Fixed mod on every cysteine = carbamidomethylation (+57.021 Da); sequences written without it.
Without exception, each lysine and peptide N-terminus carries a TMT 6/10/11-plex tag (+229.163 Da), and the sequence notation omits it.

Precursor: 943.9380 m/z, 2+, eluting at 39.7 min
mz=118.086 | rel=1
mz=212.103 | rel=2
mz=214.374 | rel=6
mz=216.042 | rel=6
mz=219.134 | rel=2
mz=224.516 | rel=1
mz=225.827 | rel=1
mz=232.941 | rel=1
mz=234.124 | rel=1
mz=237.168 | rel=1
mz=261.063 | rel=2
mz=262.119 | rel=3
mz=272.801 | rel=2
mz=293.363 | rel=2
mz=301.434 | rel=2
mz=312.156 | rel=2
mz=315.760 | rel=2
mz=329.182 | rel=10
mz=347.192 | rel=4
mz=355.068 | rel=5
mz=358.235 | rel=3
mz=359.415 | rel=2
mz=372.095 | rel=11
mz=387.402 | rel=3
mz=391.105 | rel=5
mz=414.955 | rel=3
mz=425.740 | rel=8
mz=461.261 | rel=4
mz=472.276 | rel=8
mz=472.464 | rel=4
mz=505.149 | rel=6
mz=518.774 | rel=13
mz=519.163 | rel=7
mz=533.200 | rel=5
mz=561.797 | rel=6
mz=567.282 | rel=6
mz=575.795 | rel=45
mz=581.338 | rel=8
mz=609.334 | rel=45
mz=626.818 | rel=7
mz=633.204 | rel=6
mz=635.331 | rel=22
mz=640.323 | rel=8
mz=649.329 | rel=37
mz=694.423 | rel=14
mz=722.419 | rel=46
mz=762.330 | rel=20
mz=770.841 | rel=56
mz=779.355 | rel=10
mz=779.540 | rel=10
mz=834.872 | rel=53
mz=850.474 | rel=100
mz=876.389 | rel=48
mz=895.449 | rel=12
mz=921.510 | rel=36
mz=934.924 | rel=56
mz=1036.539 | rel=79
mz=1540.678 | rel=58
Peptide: QNHLQADNFY[Phospho]QTV (very strong)
Mods: phosphorylation on Y10
Elemental formula: C77[13C]4H121N21[15N]O28P
Mass error: +2.7 ppm
Bonds covered: 11 of 12
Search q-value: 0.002
Identified fragments: {"y1+": 118.086, "y2+": 219.134, "y3+": 347.192, "b2+": 472.276, "b3+": 609.334, "b4+": 722.419, "b5+": 850.474, "b6+": 921.510, "b6++": 461.261, "b7+": 1036.539, "b7++": 518.774, "b8++": 575.795, "b9++": 649.329, "b10+": 1540.678, "b10++": 770.841, "b11++": 834.872, "y3-H2O+": 329.182, "b8-NH3++": 567.282, "b9-H2O++": 640.323, "b10-NH3++": 762.330, "b12-H2O++": 876.389, "a3+": 581.338, "a4+": 694.423, "prec-H2O++": 934.924, "internal NF-CO": 234.124, "internal NF": 262.119, "internal Y[Phospho]Q": 372.095, "internal FY[Phospho]": 391.105, "internal NFY[Phospho]": 505.149, "internal FY[Phospho]Q": 519.163, "internal NFY[Phospho]Q": 633.204, "Imm-Y(ph)": 216.042}

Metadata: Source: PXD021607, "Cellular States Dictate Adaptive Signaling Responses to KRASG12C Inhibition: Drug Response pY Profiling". Sample organism: Homo sapiens. The study asks how KRAS G12C mutant lung cancer cell lines adapt their signaling after short-term treatment with the covalent KRAS G12C inhibitor ARS-1620. Phosphotyrosine peptides from untreated and treated cell lines were enriched, TMT-multiplexed and profiled to compare signaling between epithelial and mesenchymal subtypes. Sample details: material: KRAS G12C lung cancer cell lines; genotype: KRAS G12C; extract: phosphotyrosine peptide enrichment (anti-pY-1000 and IMAC). Protein cleavage by trypsin. Spectrometer: Q Exactive.